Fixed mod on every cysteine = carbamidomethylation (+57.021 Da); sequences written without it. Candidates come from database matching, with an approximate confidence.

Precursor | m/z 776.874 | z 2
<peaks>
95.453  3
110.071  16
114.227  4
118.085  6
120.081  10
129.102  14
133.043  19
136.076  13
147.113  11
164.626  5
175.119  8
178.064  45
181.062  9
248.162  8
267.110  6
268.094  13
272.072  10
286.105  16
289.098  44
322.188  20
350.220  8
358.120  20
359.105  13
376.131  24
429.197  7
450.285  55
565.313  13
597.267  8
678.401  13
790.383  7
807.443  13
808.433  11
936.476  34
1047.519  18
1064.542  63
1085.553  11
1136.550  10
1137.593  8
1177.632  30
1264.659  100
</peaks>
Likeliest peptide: CQSLQEELDFRK, 99%
Mods: only the fixed ones
Molecular formula: C65H105N19O23S
Monoisotopic mass: 1551.7351 Da
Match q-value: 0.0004
Source protein: Lamin-B2 (LMNB2, Q03252)
Organism: Homo sapiens
Measured neutral mass: 1551.733 Da
Stretches of unproven order: C1-Q2, F10-R11
Fragment annotation: imm(F) = 120.081 | y1-H2O = 129.102 | a1 = 133.043 | y1 = 147.113 | b2-NH3 = 272.072 | b2 = 289.098 | b3-H2O = 358.120 | b3-NH3 = 359.105 | b3 = 376.131 | y3 = 450.285 | y4 = 565.313 | y5 = 678.401 | y6 = 807.443 | y7 = 936.476 | y8-NH3 = 1047.519 | y8 = 1064.542 | y9 = 1177.632 | y10 = 1264.659

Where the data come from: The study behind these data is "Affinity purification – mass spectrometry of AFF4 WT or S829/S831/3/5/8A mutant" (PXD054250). The sample was sourced from Homo sapiens. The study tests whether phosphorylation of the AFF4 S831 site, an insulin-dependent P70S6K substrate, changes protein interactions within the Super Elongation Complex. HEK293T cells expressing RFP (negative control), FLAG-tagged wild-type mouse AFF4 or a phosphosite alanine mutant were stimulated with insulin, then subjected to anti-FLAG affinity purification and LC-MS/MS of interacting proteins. Recorded for this sample: strain: HEK293T; material: cells; treatment: insulin; dose: 100 nM; time: 30 min; extract: anti-FLAG immunoprecipitation. Proteins were cut into peptides with trypsin. Instrument | Orbitrap Fusion Lumos. Where isotope peaks gave a fragment's charge, it was converted to its singly charged m/z.